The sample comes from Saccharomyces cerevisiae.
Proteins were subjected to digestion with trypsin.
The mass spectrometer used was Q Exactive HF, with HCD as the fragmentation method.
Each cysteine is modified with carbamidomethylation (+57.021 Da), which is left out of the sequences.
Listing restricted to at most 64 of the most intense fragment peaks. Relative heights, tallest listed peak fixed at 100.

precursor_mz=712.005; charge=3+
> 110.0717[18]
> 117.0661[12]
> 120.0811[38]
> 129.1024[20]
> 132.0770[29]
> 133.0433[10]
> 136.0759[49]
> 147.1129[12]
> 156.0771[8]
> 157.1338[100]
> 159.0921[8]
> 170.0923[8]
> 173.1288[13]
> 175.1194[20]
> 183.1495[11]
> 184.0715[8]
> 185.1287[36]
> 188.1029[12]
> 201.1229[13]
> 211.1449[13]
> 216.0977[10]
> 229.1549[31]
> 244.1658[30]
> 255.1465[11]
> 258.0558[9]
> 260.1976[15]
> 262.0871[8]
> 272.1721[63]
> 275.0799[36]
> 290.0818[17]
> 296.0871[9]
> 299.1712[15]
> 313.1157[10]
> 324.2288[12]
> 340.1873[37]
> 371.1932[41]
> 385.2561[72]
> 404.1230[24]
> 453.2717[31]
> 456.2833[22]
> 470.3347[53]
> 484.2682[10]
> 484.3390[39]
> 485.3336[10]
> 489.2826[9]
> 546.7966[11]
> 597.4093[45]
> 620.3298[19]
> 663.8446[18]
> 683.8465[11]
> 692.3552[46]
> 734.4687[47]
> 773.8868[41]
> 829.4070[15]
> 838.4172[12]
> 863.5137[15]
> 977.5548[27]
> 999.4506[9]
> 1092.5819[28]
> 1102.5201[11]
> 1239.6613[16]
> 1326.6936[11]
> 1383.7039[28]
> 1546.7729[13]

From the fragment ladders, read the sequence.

Precursor record: m/z 712.005 | charge 3+ | neutral mass 2132.993 Da.

y series, reading in from the C-terminus, initial value water plus a proton (19.018):
y1 175.1194: +156.1016 = R
y2 272.1721: +97.0527 = P
y3 385.2561: +113.0840 = L/I
y5 597.4093: +212.1532 = possibly L/I + V (order not shown)
y6 734.4687: +137.0594 = H
y7 863.5137: +129.0450 = E
y8 977.5548: +114.0411 = N
y9 1092.5819: +115.0271 = D
y10 1239.6613: +147.0794 = F
y11 1326.6936: +87.0323 = S
y12 1383.7039: +57.0103 = G
y13 1546.7729: +163.0690 = Y
The last y ion falls 587.23 short of MH+, which corresponds to unidentified residues

b-ion ladder, read starting at the N-terminus, from a single proton (1.007):
b2 185.1287: +184.1214 = possibly A + L/I (order not shown)
b3 299.1712: +114.0425 = N

Joining the ladders at b 299.1712 and y 1546.7729: 289.06 = possibly C(+57.02) + E (order not shown)

What the steps support is [gap 184.1214]N[gap 289.06]YGSFDNEH[gap 212.1532]LPR; they leave the rest open. Mass does not tell L from I, so L stands for either.

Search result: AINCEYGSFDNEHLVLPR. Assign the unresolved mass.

Gap 184.1214 -> AI (184.121)
Gap 289.06 -> C[+57.0215]E (289.073)
Gap 212.1532 -> LV (212.152)
The peptide's calculated mass is 2132.995 Da.

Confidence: firm
Fragment ions: 110.0717 is imm(H); 120.0811 is imm(F); 133.0433 is imm(C(cam)); 136.0759 is imm(Y); 157.1338 is a2; 175.1194 is y1; 183.1495 is internal-LP-CO; 185.1287 is b2; 211.1449 is internal-LP; 255.1465 is y2-NH3; 262.0871 is internal-CE-CO; 272.1721 is y2; 275.0799 is internal-NC; 290.0818 is internal-CE; 299.1712 is b3; 385.2561 is y3; 404.1230 is internal-NCE; 489.2826 is y8 2+; 546.7966 is y9 2+; 597.4093 is y5; 620.3298 is y10 2+; 663.8446 is y11 2+; 683.8465 is y12-NH3 2+; 692.3552 is y12 2+; 734.4687 is y6; 773.8868 is y13 2+; 829.4070 is y14-H2O 2+; 838.4172 is y14 2+; 863.5137 is y7; 977.5548 is y8; 1092.5819 is y9; 1239.6613 is y10; 1326.6936 is y11; 1383.7039 is y12; 1546.7729 is y13